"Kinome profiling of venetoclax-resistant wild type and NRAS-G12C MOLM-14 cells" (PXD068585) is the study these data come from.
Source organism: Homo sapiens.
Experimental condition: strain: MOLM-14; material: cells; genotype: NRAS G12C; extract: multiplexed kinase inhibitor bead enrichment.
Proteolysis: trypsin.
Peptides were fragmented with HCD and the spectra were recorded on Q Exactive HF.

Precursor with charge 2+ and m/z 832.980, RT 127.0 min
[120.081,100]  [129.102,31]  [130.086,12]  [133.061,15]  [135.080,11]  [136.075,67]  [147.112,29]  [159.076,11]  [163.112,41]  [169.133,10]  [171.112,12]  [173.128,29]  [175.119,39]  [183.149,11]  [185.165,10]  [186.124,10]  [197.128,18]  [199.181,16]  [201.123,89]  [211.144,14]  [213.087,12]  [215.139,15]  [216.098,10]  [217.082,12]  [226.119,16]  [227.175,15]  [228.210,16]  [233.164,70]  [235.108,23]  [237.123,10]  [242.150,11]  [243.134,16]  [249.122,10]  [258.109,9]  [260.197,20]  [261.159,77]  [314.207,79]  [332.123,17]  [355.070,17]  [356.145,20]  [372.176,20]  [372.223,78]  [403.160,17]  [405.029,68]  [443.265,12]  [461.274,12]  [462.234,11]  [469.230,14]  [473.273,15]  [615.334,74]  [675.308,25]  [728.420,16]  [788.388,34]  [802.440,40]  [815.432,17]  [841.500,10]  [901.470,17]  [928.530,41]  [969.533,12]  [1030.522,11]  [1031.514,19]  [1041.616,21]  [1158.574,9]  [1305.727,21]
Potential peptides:
- FLVTYISLLPEEIK [confident]
Modifications: none
Intensity explained: 45%
Bonds covered: 10 of 13
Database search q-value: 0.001
Residues whose order the peaks leave open: F1-L2, P10-E12
Marked peaks:
  147.112 y1
  260.197 y2
  615.334 y5
  728.420 y6
  841.500 y7
  928.530 y8
  1041.616 y9
  1305.727 y11
  261.159 b2
  461.274 b4
  129.102 y1-H2O
  130.086 y1-NH3
  443.265 b4-H2O
  233.164 a2
  314.207 internal LVT
  356.145 internal PEE
  372.176 internal EEI
  469.230 internal LPEE
  120.081 imm(F)
  136.075 imm(Y)